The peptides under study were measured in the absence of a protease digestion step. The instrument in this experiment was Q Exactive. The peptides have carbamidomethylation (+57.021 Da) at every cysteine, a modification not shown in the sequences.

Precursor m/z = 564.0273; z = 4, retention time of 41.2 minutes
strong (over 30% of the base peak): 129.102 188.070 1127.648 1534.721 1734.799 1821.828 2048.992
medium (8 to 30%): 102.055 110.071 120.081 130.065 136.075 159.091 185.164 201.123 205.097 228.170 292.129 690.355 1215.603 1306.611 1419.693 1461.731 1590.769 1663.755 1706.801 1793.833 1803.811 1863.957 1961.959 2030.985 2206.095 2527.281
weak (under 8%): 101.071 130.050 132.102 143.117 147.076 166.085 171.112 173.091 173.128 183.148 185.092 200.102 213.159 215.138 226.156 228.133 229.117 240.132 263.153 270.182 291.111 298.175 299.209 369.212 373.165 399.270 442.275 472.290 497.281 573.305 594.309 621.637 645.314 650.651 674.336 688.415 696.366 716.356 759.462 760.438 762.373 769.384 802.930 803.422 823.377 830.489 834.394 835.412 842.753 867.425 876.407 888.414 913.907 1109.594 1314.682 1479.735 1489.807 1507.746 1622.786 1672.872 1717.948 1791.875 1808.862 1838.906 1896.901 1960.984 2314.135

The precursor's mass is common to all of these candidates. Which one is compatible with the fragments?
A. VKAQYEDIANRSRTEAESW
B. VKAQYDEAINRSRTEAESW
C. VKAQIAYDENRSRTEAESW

Answer: A
b and y ions matched to peaks: 12 for A, 10 for B and 7 for C.

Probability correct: 0.99
Peak assignments:
* 205.097 = y(1)
* 292.129 = y(2)
* 1306.611 = y(11)
* 1419.693 = y(12)
* 1534.721 = y(13)
* 1663.755 = y(14)
* 913.907 = y(15)^2+
* 228.170 = b(2)
* 299.209 = b(3)
* 834.394 = b(7)
* 1961.959 = b(17)
* 2048.992 = b(18)
* 823.377 = y(14)-H2O^2+
* 573.305 = b(5)-NH3
* 2030.985 = b(18)-H2O
* 101.071 = immonium Q
* 102.055 = immonium E
* 136.075 = immonium Y
* 159.091 = immonium W